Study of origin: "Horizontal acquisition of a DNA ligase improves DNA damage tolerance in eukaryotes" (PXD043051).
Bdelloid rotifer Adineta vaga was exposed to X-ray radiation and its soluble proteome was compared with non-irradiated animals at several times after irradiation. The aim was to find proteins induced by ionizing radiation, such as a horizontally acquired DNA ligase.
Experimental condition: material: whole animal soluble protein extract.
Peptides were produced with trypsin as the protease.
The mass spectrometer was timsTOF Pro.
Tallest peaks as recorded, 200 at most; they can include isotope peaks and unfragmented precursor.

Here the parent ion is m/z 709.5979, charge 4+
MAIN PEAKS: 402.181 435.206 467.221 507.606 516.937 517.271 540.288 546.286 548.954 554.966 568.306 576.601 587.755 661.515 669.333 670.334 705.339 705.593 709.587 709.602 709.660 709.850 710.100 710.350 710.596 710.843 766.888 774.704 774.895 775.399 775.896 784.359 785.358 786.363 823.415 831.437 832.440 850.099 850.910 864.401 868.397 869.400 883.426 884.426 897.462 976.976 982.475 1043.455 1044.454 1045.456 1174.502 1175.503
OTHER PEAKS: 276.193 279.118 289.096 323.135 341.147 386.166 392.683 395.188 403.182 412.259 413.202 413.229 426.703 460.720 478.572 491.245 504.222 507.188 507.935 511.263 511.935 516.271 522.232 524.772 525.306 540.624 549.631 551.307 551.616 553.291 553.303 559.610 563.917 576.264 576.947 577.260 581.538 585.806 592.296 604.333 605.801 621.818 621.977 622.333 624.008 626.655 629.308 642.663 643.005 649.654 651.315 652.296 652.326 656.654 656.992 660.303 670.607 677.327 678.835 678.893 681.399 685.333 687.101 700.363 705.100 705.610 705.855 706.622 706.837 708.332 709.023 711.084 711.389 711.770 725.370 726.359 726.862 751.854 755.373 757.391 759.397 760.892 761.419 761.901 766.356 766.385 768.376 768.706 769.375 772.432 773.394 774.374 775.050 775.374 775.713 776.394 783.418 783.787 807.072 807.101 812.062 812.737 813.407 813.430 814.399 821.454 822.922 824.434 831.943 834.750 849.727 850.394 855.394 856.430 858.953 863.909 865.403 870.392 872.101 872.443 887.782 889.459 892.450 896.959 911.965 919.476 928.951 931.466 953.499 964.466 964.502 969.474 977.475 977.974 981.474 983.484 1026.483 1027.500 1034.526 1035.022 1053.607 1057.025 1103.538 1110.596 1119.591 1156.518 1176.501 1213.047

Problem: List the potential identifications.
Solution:
* C(cam)QIIHTDIKPENVLMC(cam)VDEEHVR	very high

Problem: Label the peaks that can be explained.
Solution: 784.36 y_6 | 883.43 y_7 | 1043.46 y_8 | 774.90 b_13^2 | 785.36 y_6 isotope | 669.33 y_5 | 516.94 b_13^3 | 775.40 b_13^2 isotope | 540.29 y_4 | 402.18 b_3 | 705.59 precursor-17^4 isotope | 976.98 b_16^2 | 467.22 IHTD internal | 831.44 b_14^2 | 1174.50 y_9 | 786.36 y_6 2nd isotope | 517.27 b_13^3 isotope | 897.46 b_15^2 isotope | 1045.46 y_8 2nd isotope | 868.40 b_7 | 884.43 y_7 isotope | 774.70 y_19^3 isotope | 546.29 b_9-18^2 | 869.40 b_7 isotope | 1044.45 y_8 isotope | 576.60 y_14^3 isotope | 705.34 precursor-17^4 | 832.44 b_14^2 2nd isotope | 670.33 y_5 isotope | 766.89 b_13-17^2 isotope | 1175.50 y_9 isotope | 775.90 b_13^2 2nd isotope | 982.48 b_8 isotope | 587.76 y_9^2 | 522.23 y_8^2 | 651.32 y_5-18 | 289.10 b_2 | 491.25 b_8^2 | 403.18 b_3 isotope | 977.97 b_16^2 2nd isotope | 392.68 y_6^2 | 576.26 y_14^3 | 977.48 b_16^2 isotope | 323.14 PEN-18 internal | 725.37 b_12^2 | 896.96 b_15^2 | 831.94 b_14^2 isotope | 981.47 b_8 | 822.92 b_14-17^2 | 341.15 PEN internal | 812.06 y_20^3 | 1176.50 y_9 2nd isotope | 656.99 y_16^3 isotope | 983.48 b_8 2nd isotope | 766.36 y_6-18 | 652.30 y_5-17 | 766.39 b_13-17^2 | 656.65 y_16^3 | 652.33 b_5 | 705.10 precursor-18^4 | 850.39 b_7-18 | 776.39 b_13^2 3rd isotope | 855.39 y_14-17^2 | 964.47 b_8-17 | 774.37 y_19^3 | 892.45 y_22^3 | 863.91 y_14^2 | 1213.05 b_20^2

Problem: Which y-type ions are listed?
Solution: y4, y5, y6, y7, y8, y9, y14, y16, y19, y20 and y22.